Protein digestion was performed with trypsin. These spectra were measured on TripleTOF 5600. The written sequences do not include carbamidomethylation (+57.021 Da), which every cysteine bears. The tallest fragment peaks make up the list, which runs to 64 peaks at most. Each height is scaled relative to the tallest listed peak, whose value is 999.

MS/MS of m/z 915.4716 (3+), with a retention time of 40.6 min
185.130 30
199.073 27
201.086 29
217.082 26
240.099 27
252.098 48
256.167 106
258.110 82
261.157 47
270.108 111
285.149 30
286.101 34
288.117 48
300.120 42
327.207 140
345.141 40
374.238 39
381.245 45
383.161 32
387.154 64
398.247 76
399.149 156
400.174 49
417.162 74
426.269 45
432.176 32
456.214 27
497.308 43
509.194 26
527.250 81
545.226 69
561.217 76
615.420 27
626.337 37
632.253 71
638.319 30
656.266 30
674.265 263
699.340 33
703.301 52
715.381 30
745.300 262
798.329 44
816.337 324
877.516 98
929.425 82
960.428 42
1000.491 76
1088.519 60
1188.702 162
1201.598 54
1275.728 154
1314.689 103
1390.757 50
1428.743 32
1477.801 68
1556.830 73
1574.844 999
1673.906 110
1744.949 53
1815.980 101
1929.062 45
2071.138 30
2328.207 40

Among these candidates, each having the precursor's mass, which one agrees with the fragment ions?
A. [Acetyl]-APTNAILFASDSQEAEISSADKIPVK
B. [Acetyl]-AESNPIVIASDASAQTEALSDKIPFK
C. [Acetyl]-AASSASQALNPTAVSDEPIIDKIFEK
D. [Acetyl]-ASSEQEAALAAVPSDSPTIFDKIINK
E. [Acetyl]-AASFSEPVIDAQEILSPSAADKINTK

The answer is [Acetyl]-ASSEQEAALAAVPSDSPTIFDKIINK, option D. Tally of matched b and y ions: 1 for A, 0 for B, 0 for C, 23 for D and 0 for E.

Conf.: 99%
Matched peaks:
y14 1574.844
b8 816.337
b6 674.265
b7 745.300
y10 1188.702
b4-H2O 399.149
y11 1275.728
b3-H2O 270.108
y15 1673.906
int(AAL) 256.167
y17 1815.980
y7 877.516
b9 929.425
int(EQ) 258.110
b4 417.162
y14-H2O 1556.830
b5 545.226
y13 1477.801
int(EQE) 387.154
y16 1744.949
y12 1390.757
b3 288.117
y2 261.157
y18 1929.062
b8-H2O 798.329
int(PSD) 300.120
int(SEQ) 345.141
y22 2328.207
y3 374.238
int(SSEQ) 432.176
int(AL) 185.130
y20 2071.138
b2 201.086
y5 615.420
int(SE-H2O) 199.073
int(EQ-H2O) 240.099
int(SE) 217.082